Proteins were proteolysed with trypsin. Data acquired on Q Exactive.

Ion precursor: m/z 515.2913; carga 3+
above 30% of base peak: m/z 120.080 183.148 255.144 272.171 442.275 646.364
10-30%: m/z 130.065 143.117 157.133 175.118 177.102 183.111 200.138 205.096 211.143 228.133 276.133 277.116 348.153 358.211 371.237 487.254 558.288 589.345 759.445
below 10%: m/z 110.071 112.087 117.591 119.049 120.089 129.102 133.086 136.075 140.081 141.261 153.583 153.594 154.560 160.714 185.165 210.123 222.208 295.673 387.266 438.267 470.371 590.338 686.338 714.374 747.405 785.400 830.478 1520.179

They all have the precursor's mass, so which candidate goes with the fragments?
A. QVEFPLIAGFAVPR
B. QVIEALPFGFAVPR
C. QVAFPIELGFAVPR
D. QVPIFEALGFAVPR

It is D, QVPIFEALGFAVPR.

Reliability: 99%
Fragment assignments:
112.087: imm R-NH3
120.080: imm F
175.118: y1
177.102: internal GF-CO
183.148: internal PI-CO
200.138: a2
205.096: internal GF
210.123: b2-H2O
211.143: internal PI
228.133: b2
255.144: y2-NH3
272.171: y2
276.133: internal GFA
277.116: internal FE
348.153: internal FEA
358.211: internal PIF
371.237: y3
438.267: b4
442.275: y4
487.254: internal PIFE
558.288: internal PIFEA
589.345: y5
646.364: y6
714.374: b6
759.445: y7
830.478: y8